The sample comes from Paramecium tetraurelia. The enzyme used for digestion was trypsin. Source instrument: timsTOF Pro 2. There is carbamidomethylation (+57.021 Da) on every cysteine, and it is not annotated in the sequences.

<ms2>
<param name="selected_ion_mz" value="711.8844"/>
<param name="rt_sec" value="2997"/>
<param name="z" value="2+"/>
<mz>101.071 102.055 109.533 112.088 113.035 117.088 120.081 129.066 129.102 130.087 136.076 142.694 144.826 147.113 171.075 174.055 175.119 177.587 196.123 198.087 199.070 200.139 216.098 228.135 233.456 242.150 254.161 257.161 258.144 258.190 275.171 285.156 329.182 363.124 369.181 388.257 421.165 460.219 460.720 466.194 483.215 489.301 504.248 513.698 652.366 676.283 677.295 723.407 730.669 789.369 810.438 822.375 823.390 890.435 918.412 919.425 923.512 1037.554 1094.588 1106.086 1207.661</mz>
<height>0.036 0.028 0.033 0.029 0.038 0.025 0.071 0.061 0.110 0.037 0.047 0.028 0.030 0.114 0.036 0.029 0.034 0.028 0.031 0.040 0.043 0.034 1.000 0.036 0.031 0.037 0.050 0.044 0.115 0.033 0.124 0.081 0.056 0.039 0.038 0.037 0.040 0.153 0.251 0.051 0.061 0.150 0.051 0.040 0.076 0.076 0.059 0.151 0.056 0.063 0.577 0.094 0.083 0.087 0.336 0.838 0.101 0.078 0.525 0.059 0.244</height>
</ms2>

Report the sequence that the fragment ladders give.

For precursor m/z 711.8844 and charge 2+: neutral mass 1421.754 Da.

Stepping through the y ions from the C-terminus, beginning from water plus a proton (19.018):
y1 147.113: +128.095 = K
y2 275.171: +128.058 = Q
y3 388.257: +113.086 = L/I
y4 489.301: +101.044 = T
y5 652.366: +163.065 = Y
y6 723.407: +71.041 = A
y7 810.438: +87.031 = S
y8 923.512: +113.074 = L/I
y9 1037.554: +114.042 = N
y10 1094.588: +57.034 = G
y11 1207.661: +113.073 = L/I
Subtract the last y ion from the whole peptide (MH+): 215.10 = a gap that could be N + T, or Q + S

The b ladder begins at 1.007 (a proton) and is read from the N-terminus:
b2 216.098: +215.091 = a gap that could be N + T, or Q + S
b3 329.182: +113.084 = L/I

Together the steps give (215.091 Da)LGNLSAYTLQK, with each open stretch written as its mass. Any L could be I.

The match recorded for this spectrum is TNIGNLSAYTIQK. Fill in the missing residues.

The gap of 215.091 is TN, calculated 215.091.
The peptide's calculated mass is 1421.751 Da.

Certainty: 99%
Identified fragments: 147.113 is y1 | 275.171 is y2 | 388.257 is y3 | 489.301 is y4 | 652.366 is y5 | 723.407 is y6 | 810.438 is y7 | 923.512 is y8 | 1037.554 is y9 | 1094.588 is y10 | 1207.661 is y11 | 216.098 is b2 | 329.182 is b3 | 129.102 is y1-H2O | 130.087 is y1-NH3 | 257.161 is y2-H2O | 258.144 is y2-NH3 | 198.087 is b2-H2O | 199.070 is b2-NH3 | 369.181 is b4-NH3 | 483.215 is b5-NH3 | 200.139 is int NI-CO | 228.135 is int NI | 242.150 is int IQ | 285.156 is int NIG | 101.071 is imm. Q | 136.076 is imm. Y